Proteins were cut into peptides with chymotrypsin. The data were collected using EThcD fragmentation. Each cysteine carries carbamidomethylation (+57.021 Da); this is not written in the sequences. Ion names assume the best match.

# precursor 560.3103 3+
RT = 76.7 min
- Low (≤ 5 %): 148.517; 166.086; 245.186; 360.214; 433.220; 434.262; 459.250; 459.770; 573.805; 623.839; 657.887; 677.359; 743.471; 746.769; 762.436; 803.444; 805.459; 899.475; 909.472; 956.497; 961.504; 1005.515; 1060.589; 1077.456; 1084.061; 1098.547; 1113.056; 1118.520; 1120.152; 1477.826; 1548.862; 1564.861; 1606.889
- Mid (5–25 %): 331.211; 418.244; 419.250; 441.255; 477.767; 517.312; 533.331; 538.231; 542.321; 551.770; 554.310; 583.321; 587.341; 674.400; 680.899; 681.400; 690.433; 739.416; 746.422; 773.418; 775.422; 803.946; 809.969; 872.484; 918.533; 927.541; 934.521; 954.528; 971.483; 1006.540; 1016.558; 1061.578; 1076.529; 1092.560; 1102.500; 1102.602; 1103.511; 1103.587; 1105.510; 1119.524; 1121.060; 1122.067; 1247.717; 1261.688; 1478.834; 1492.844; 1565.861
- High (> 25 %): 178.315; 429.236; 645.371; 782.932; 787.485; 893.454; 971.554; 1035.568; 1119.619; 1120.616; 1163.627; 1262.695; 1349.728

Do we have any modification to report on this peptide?
Yes, it carries oxidation on M8.

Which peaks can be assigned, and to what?
434.262 (y4); 533.331 (y5); 762.436 (y7); 909.472 (y8); 680.899 (y12++); 331.211 (z3); 418.244 (z4); 517.312 (z5); 645.371 (z6); 746.422 (z7); 893.454 (z8); 1006.540 (z9); 1119.619 (z10); 1247.717 (z11); 803.444 (z14++); 459.250 (b8++); 573.805 (b10++); 433.220 (c4); 674.400 (c6); 787.485 (c7); 934.521 (c8); 1035.568 (c9); 1163.627 (c10); 1262.695 (c11); 1349.728 (c12); 1477.826 (c13); 739.416 (c13++); 1564.861 (c14); 782.932 (c14++); 419.250 (z4+H); 1492.844 (z13+H); 1606.889 (z14+H); 899.475 (b8-H2O); 1261.688 (c11-H); 554.310 (parent-H2O+++); 681.400 (y12++ M+1); 803.946 (z14++ M+1); 1478.834 (c13 M+1)

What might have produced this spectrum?
GNFPKLIM[+15.9949]TQVSKSL
Probability: 99%